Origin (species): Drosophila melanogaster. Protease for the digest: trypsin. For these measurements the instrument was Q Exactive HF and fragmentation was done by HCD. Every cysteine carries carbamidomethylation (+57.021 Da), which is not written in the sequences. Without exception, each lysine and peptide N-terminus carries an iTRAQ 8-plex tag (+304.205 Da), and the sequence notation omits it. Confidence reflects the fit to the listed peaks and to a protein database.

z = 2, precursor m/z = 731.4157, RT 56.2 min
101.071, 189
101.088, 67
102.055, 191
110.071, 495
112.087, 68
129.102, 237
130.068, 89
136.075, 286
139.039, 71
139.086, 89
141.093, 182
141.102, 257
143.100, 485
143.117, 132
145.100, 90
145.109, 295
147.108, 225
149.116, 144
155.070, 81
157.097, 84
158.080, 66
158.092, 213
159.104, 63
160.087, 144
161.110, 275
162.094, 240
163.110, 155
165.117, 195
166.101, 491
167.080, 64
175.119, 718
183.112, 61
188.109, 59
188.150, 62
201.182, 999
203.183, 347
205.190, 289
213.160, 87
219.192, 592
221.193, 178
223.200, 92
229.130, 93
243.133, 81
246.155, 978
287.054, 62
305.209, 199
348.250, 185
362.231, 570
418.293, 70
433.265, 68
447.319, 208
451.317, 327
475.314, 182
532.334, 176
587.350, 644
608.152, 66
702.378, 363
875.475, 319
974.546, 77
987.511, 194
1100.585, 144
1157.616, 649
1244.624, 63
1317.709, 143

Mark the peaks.
m/z 175.119: y1 +R
m/z 246.155: y2 +A
m/z 587.350: y5 +VLE
m/z 702.378: y6 +D
m/z 987.511: y9 +GLD
m/z 1100.585: y10 +L
m/z 362.231: b1 +G
m/z 475.314: b2 +L
m/z 532.334: b3 +G
m/z 875.475: b6 +LDD
m/z 974.546: b7 +V
m/z 158.092: y1-NH3
m/z 229.130: y2-NH3
m/z 447.319: a2
m/z 102.055: imm(E)
m/z 112.087: imm(R-NH3)

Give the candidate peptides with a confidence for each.
* GLGLDDVLEAR | 0.99

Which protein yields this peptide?
RuvB-like helicase 2 (rept, Q9V3K3), residues 26 to 36.

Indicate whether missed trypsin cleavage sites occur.
None were missed.

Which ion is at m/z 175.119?
You are looking at y1 at m/z 175.119, which corresponds to the last residue (R), charge 1+.